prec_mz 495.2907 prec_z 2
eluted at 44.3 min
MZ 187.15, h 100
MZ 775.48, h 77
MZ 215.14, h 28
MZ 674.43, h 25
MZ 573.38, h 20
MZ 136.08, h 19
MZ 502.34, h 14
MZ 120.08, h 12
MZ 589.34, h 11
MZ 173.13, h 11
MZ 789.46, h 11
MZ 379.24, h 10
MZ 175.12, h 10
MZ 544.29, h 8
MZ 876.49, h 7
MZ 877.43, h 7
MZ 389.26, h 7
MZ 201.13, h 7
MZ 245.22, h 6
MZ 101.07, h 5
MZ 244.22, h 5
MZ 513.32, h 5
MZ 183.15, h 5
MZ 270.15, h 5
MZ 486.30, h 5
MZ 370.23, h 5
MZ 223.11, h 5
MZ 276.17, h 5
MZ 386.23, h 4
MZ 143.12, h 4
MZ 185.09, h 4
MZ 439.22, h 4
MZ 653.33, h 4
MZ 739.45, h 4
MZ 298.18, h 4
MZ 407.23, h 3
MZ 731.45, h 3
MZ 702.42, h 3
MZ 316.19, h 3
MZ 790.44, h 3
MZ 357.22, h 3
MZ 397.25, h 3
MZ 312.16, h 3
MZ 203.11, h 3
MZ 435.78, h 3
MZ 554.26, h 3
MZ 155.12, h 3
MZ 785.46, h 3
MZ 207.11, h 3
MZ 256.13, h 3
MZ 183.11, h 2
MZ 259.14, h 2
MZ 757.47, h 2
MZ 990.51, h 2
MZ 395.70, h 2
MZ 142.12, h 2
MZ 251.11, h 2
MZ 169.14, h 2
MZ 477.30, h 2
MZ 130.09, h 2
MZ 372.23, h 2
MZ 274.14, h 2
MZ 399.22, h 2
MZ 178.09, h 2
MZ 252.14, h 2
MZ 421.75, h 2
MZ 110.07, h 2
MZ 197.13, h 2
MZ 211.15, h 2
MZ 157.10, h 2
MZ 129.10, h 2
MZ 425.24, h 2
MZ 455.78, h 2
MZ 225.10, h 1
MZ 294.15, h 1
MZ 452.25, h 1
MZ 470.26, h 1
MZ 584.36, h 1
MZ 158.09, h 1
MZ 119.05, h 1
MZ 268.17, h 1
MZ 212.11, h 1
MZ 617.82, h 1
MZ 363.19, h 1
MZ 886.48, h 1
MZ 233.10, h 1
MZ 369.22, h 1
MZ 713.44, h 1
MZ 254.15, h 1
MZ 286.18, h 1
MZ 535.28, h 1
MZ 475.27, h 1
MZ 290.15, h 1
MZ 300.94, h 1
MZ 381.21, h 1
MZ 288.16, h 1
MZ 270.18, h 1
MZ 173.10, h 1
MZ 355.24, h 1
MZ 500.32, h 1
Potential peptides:
  LSSLSLVDR, highly likely
Monoisotopic mass: 988.5553 Da; Matched intensity: 13%; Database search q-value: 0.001; Taxon: Leuconostoc gelidum; Neutral mass: 988.567 Da
Ions assigned: y1-NH3+ 158.09, a2+ 173.13, y1+ 175.12, b2-H2O+ 183.11, b2+ 201.13, b3-H2O+ 270.15, b3+ 288.16, y2+ 290.15, y7-H2O++ 386.23, b5-H2O+ 470.26, y5+ 589.34, y6+ 702.42, y7+ 789.46, y8+ 876.49
Another precursor seems to contribute: TLTTALITR/2 at m/z 495.31, with b2+ 215.14, y2+ 276.17, b3+ 316.19, y4+ 502.34, y5+ 573.38, y6+ 674.43, y7+ 775.48

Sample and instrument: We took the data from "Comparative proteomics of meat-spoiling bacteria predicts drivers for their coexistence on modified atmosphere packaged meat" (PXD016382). Five meat-spoiling bacteria (Brochothrix thermosphacta and four lactic acid bacteria of the genera Carnobacterium and Leuconostoc) were grown in a meat simulation medium under constant aeration with air, 100% N2, 30% CO2/70% O2 or 30% CO2/70% N2. The study asks how oxygen and carbon dioxide reshape each species' proteome, using label-free quantitative proteomics of exponential-phase cells from triplicate cultures. Digestion enzyme: trypsin. Instrument = Q Exactive HF-X; fragmentation = HCD.